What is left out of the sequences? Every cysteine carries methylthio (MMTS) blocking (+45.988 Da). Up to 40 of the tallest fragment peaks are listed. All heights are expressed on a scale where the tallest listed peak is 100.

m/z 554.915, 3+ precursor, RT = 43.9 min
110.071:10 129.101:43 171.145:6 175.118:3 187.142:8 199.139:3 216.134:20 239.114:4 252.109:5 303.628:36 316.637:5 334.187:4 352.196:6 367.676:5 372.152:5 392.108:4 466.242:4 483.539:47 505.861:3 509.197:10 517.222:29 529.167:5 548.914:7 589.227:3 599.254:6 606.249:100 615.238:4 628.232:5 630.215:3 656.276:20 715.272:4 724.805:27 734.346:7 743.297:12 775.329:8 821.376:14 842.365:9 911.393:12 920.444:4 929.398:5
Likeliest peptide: LTHNCQVSKPGCQR
Confidence in the match: 0.99
PTMs: only the fixed ones
Share of listed intensity explained: 86%
Bonds covered: 11 of 13
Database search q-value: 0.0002
Protein match: Transthyretin-like family protein (HPBE_LOCUS9296, A0A183FP04)
Location: 85-98
Taxon: Heligmosomoides polygyrus
Stretches of unproven order: G11-Q13
Marked peaks:
110.071,immonium H
175.118,y1+
187.142,a2+
216.134,int(SK)
239.114,int(TH)
252.109,int(HN)
303.628,y5++
334.187,b3-H2O+
352.196,b3+
367.676,y6++
372.152,b6++
392.108,int(NCQ)
466.242,b4+
483.539,y12+++
509.197,y4+
517.222,y13+++
529.167,int(HNCQ)
548.914,prec-H2O+++
589.227,y5-NH3+
599.254,y10++
606.249,y5+
615.238,b5+
656.276,y11++
724.805,y12++
734.346,y6+
743.297,b6+
775.329,y13++
821.376,y7+
842.365,b7+
911.393,b8-H2O+
920.444,y8+
929.398,b8+

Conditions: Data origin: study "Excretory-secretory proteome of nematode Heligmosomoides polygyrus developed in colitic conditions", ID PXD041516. The origin of the sample is Heligmosomoides polygyrus bakeri. L4 larvae collected 6 days post infection, cultured in vitro by sex; excretory-secretory proteins trypsin digested; LC-MS/MS on LTQ Orbitrap Elite (HCD); Mascot search against NCBInr Nematoda. The protein sample was treated with trypsin for digestion. Note that the instrument was LTQ Orbitrap Elite.